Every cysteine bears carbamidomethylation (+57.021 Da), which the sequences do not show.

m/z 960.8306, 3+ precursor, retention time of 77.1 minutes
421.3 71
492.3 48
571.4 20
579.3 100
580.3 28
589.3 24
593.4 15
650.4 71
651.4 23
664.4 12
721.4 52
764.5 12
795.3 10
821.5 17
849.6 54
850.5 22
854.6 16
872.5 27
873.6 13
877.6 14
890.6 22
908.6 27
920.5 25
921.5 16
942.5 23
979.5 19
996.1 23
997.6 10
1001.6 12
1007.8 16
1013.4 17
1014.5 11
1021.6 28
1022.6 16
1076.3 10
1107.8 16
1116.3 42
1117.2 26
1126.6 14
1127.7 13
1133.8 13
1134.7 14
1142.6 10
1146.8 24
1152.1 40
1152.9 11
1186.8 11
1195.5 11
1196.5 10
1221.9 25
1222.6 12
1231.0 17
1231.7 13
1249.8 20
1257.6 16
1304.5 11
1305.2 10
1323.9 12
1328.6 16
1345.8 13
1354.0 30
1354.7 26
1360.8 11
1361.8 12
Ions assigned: 421.3 is y3 +FVR, 492.3 is y4 +A, 579.3 is y5 +S, 650.4 is y6 +A, 721.4 is y7 +A, 849.6 is y8 +Q, 920.5 is y9 +A, 1021.6 is y10 +T, 1134.7 is y11 +L, 1249.8 is y12 +D, 996.1 is y19²⁺, 1146.8 is y22²⁺ +STL, 589.3 is b6, 890.6 is b9 +STL, 1360.8 is b13, 1116.3 is b22²⁺, 1152.1 is b23²⁺ +A, 1231.0 is b25²⁺ +SA, 1304.5 is b26²⁺ +F, 1354.0 is b27²⁺ +V, 571.4 is b6-H2O, 872.5 is b9-H2O, 1001.6 is b10-H2O, 1142.6 is b23-H2O²⁺, 580.3 is y5 M+1, 651.4 is y6 M+1, 850.5 is y8 M+1, 873.6 is b9-H2O M+1, 921.5 is y9 M+1, 1022.6 is y10 M+1
Top hit: FATVAVSTLENNLGDVDLTAQAASAFVR
Estimated probability: 0.99
Close rivals: nothing close
Modifications: none
Bonds covered: 15 of 27
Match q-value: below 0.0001
Neutral mass: 2879.470 Da

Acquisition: Species: Cutibacterium granulosum DSM 20700. Digest: trypsin. MS2 spectra: CID, acquired on Orbitrap Fusion Lumos. Fragment masses are of low resolution, good to about 0.5 m/z.